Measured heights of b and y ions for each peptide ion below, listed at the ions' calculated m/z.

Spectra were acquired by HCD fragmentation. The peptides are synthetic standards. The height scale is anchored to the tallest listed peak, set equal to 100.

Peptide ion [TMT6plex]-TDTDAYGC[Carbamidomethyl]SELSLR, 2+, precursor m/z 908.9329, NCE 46
```
> 175.119	72 y1
> 288.203	10 y2
> 331.218	16 b1
> 375.235	7 y3
> 446.245	46 b2
> 488.319	18 y4
> 547.292	7 b3
> 617.362	2 y5
> 662.319	100 b4
> 704.394	4 y6
> 733.357	57 b5
> 864.424	2 y7
> 896.420	14 b6
> 921.446	4 y8
> 953.441	10 b7
> 1084.509	2 y9
> 1113.472	2 b8
> 1155.546	11 y10
> 1200.504	1 b9
> 1371.621	3 y12
```

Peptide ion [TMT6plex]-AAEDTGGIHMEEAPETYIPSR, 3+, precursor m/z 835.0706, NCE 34
```
> 175.119	11 y1
> 301.207	4 b1
> 359.204	28 y3
> 372.244	3 b2
> 472.288	3 y4
> 501.287	3 b3
> 541.277	87 b9++
> 606.798	19 b10++
> 616.314	32 b4
> 635.351	4 y5
> 671.319	40 b11++
> 717.362	4 b5
> 735.840	41 b12++
> 771.359	28 b13++
> 774.383	8 b6
> 780.362	10 y13++
> 831.405	81 b7
> 865.441	4 y7
> 944.489	100 b8
> 962.494	78 y8
> 1016.462	4 b17++
> 1033.531	30 y9
> 1162.574	28 y10
> 1291.616	44 y11
> 1422.657	35 y12
> 1559.716	4 y13
```

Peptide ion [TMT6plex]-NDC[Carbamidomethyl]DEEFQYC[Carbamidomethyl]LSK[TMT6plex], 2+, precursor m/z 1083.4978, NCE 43
```
> 344.213	55 b1
> 376.276	73 y1
> 459.240	92 b2
> 463.308	48 y2
> 576.392	23 y3
> 619.271	17 b3
> 734.298	100 b4
> 736.422	19 y4
> 863.340	44 b5
> 899.486	19 y5
> 992.383	54 b6
> 1027.544	7 y6
> 1139.451	20 b7
> 1267.510	19 b8
> 1430.573	4 b9
```

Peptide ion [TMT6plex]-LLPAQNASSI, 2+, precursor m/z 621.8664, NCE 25
```
> 132.102	9 y1
> 219.134	68 y2
> 306.166	36 y3
> 343.254	9 b1
> 456.338	100 b2
> 491.246	16 y5
> 624.428	61 b4
> 752.487	80 b5
> 787.394	16 y8
> 866.530	27 b6
> 937.567	57 b7
> 1024.599	48 b8
```

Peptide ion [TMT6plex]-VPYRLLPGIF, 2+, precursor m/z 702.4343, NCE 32
```
> 166.086	3 y1
> 279.170	2 y2
> 329.239	45 b1
> 429.774	3 b5++
> 433.245	16 y4
> 486.316	12 b6++
> 534.842	3 b7++
> 546.329	2 y5
> 563.353	11 b8++
> 589.355	1 b3
> 619.895	25 b9++
> 745.456	1 b4
> 815.514	1 y7
> 858.540	2 b5
> 971.624	13 b6
> 1075.630	100 y9
> 1125.698	5 b8
> 1238.782	2 b9
```

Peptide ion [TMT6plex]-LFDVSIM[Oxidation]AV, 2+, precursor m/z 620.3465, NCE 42
```
> 118.086	9 y1
> 189.123	12 y2
> 336.159	5 y3
> 343.254	23 b1
> 490.323	15 b2
> 605.350	100 b3
> 704.418	44 b4
> 791.450	81 b5
> 904.534	12 b6
```

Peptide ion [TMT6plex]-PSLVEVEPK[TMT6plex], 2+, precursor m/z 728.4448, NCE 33
```
> 376.276	6 y1
> 414.255	14 b2
> 473.328	100 y2
> 527.339	23 b3
> 602.371	16 y3
> 626.407	26 b4
> 701.440	17 y4
> 755.450	29 b5
> 830.482	19 y5
> 854.518	16 b6
> 929.551	13 y6
> 983.561	37 b7
> 1042.635	4 y7
> 1129.667	3 y8
```

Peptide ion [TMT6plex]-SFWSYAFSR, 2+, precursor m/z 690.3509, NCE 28
```
> 175.119	90 y1
> 317.202	75 b1
> 409.219	20 y3
> 464.271	51 b2
> 650.350	60 b3
> 730.352	48 y6
> 737.382	43 b4
> 900.445	24 b5
> 916.431	54 y7
> 971.482	100 b6
> 1063.500	44 y8
> 1118.551	43 b7
> 1205.583	41 b8
```

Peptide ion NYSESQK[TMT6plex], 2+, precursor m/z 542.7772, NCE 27
```
> 278.114	78 b2
> 365.146	14 b3
> 376.276	38 y1
> 404.224	9 y5++
> 485.756	9 y6++
> 494.188	6 b4
> 504.334	31 y2
> 581.220	4 b5
> 591.366	67 y3
> 720.409	43 y4
> 807.441	100 y5
```

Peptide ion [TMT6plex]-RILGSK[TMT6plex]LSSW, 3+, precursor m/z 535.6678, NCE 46
```
> 193.639	40 b1++
> 205.097	90 y1
> 250.181	4 b2++
> 292.129	46 y2
> 306.723	3 b3++
> 335.234	6 b4++
> 378.750	8 b5++
> 386.271	47 b1
> 499.355	10 b2
> 557.379	33 b6++
> 612.439	8 b3
> 613.921	8 b7++
> 657.437	5 b8++
> 669.461	13 b4
> 700.953	4 b9++
> 756.493	100 b5
> 993.557	7 y7
> 1106.641	10 y8
```